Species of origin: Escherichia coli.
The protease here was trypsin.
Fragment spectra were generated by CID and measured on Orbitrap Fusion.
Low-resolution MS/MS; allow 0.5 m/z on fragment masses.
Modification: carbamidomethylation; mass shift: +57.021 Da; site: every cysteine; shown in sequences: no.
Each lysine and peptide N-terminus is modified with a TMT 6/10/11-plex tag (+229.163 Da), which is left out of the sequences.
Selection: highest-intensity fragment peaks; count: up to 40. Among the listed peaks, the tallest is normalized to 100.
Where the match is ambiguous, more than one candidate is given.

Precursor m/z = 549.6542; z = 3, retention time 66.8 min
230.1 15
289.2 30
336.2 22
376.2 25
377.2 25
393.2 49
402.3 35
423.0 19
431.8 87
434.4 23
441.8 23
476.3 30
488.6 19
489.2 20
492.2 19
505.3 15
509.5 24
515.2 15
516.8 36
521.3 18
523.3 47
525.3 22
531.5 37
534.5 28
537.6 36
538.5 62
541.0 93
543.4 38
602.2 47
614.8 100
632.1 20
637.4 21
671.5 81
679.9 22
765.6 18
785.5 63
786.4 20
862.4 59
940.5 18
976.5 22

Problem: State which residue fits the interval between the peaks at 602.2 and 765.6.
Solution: Between the peaks lies a gap of 163.4, matching tyrosine (Y), for which the residue mass is 163.1.

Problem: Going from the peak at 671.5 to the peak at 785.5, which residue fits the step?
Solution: The gap equals 114.0 and corresponds to asparagine (N), which has a residue mass of 114.0.

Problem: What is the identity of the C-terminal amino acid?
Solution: Arginine (R)

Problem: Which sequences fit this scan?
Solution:
- VTIQNPYSLLNR (0.99)

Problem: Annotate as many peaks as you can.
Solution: y7++ 431.8, b4 671.5, b5 785.5, y7 862.4, y5 602.2, b7++ 523.3, b3 543.4, y3 or a2 402.3, y2 289.2, b6++ 441.8, b4++ 336.2, b10++ 679.9, y8 976.5, y8++ 489.2, b5 M+1 786.4, y6 765.6, y4 515.2

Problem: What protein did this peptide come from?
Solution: Protein tas (tas, P0A9T4), residues 202 to 213.

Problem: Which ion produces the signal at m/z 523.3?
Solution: The m/z 523.3 peak is b7++, meaning the first 7 residues (VTIQNPY), charge 2+.

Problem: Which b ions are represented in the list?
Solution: b3, b4, b5, b6, b7 and b10.

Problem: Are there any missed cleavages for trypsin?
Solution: Missed sites: 0.